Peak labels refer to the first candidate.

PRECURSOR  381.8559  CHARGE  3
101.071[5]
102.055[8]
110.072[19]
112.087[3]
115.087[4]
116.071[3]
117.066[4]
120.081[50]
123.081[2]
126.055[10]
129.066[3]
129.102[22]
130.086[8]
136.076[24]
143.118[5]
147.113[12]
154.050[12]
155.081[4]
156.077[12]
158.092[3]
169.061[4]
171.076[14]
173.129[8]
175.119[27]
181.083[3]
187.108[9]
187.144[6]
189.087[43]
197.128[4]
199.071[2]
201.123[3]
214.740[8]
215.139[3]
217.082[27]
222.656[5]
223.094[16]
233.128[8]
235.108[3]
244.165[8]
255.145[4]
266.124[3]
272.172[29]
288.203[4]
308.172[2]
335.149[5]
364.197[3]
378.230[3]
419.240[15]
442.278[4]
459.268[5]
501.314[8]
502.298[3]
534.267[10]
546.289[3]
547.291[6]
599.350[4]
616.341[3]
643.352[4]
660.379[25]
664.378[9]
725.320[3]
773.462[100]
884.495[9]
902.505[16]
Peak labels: immonium F 120.081; y2 272.172; y1 175.119; immonium H 110.072; y3 419.240; y4 534.267; a2 143.118; immonium Q 101.071; y2-NH3 255.145; b7 725.320; immonium R-NH3 112.087; y1-NH3 158.092; b3 308.172
Plausible peptides: {"GLHQSSDFPR": "99%"}
Mods: none
Chemical formula: C49H74N16O16
Error: -0.9 ppm
Bond coverage: 5 of 9
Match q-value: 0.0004
Order not fixed by the main ion series: G1-H3, Q4-S6

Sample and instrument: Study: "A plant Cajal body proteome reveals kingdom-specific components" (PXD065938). Sample species: Nicotiana benthamiana. Sample details: material: leaf; extract: streptavidin-enriched biotinylated proteins; treatment: biotin labelling; method: Q Exactive HF, top7; pooled peak list. Digestion of the proteins employed trypsin. Fragment m/z values are singly charged equivalents where a charge could be assigned, and as recorded otherwise.